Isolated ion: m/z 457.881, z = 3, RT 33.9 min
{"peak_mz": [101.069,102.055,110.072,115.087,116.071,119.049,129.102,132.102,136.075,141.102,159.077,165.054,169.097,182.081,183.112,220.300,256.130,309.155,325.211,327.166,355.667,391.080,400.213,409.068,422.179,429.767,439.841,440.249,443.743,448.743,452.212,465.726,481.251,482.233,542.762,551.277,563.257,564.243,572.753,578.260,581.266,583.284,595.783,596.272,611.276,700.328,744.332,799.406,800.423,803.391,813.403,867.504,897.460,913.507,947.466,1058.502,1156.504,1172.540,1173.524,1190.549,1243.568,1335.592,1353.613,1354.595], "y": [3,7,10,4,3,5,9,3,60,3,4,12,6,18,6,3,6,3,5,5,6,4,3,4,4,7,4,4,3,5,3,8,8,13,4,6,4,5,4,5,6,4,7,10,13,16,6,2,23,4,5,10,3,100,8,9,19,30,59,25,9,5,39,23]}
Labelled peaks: immonium Y at 136.075, b9-NH3 at 1173.524, b9-H2O at 1172.540, b9 at 1190.549, y1 at 182.081, b4-NH3 at 482.233, b5-NH3 at 611.276, y9 at 1243.568, b8-NH3 at 1058.502, b7-NH3++ at 465.726, b7 at 947.466, b4-H2O at 481.251, immonium E at 102.055, b9++ at 595.783, y4 at 581.266, y5 at 744.332, y4-NH3 at 564.243, y4-H2O at 563.257, y8++ at 572.753, a1 at 101.069
Best candidate: QVRDEYRQDY - 0.99
Elemental formula: C58H86N18O21 | Explained intensity: 42% | Bond coverage: 6 of 9 | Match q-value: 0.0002 | Protein match: Nuclear cap-binding protein subunit 2 (NCBP2, P52298) | Species: Homo sapiens | Measured neutral mass: 1370.621 Da | Order taken from the database: R3-E5, Q8-D9

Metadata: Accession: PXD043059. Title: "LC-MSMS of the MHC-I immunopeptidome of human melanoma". This one is from Homo sapiens. Sample details: extract: MHC class I immunoprecipitated peptides. These are peptides measured without any protease digest. Data acquired on orbitrap.